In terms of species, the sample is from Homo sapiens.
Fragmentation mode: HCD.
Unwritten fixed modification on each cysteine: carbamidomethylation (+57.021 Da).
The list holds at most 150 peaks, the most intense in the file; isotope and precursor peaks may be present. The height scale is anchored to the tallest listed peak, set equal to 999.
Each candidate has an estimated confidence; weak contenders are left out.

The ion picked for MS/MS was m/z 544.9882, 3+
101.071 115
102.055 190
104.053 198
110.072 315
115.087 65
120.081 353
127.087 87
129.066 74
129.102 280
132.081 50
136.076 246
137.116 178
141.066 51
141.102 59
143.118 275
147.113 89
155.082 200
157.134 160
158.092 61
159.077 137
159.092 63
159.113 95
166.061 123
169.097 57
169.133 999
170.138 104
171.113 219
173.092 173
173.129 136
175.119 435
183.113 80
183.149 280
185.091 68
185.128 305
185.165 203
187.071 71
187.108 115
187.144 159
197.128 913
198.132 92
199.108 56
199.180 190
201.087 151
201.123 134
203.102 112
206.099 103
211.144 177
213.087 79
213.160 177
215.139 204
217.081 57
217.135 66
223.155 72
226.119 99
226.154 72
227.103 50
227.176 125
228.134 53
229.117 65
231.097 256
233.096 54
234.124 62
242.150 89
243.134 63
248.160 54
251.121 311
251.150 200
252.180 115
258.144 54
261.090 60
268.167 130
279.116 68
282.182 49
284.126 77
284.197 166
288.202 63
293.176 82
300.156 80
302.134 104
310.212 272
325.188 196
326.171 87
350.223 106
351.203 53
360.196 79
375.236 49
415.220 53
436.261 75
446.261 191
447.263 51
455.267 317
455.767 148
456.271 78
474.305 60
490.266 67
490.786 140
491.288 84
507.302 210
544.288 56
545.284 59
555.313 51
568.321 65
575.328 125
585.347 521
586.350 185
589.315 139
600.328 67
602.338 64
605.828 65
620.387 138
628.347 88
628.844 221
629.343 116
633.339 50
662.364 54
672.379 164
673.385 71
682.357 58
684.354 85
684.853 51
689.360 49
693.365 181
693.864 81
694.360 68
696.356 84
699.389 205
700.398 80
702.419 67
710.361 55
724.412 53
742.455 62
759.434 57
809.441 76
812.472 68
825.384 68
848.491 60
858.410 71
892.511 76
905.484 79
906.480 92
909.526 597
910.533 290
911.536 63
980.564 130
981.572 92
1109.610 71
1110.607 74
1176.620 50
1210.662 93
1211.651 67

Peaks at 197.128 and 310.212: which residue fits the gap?
It works out to 113.084, which fits leucine or isoleucine (L/I) (residue mass 113.084).

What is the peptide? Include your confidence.
PVLLTEAPLNPKANR [99%]

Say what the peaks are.
mz,ion
169.133,a2
197.128,b2
909.526,y8
585.347,y5
175.119,y1
455.267,y8^2+
910.533,y8 isotope
310.212,b3
699.389,y6
325.188,int(PLN)
102.055,imm(E)
586.350,y5 isotope
455.767,y8^2+ isotope
490.786,y9^2+
980.564,y9
170.138,a2 isotope
302.134,int(TEA)
1210.662,y11
981.572,y9 isotope
198.132,b2 isotope
491.288,y9^2+ isotope
293.176,y5^2+
700.398,y6 isotope
360.196,y3
456.271,y8^2+ 2nd isotope
284.126,int(TEA-H2O)
1110.607,y10 isotope
1109.610,y10
812.472,y7
605.828,y11^2+
568.321,y5-NH3
911.536,y8 2nd isotope
158.092,y1-NH3
682.357,y6-NH3
415.220,int(LTEA)
282.182,int(APL)

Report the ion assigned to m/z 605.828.
For m/z 605.828, the assignment is y11^2+: the last 11 residues (TEAPLNPKANR), charge 2+.

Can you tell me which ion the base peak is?
m/z 169.133 is identified as a2, representing the first 2 residues (PV), charge 1+, minus CO.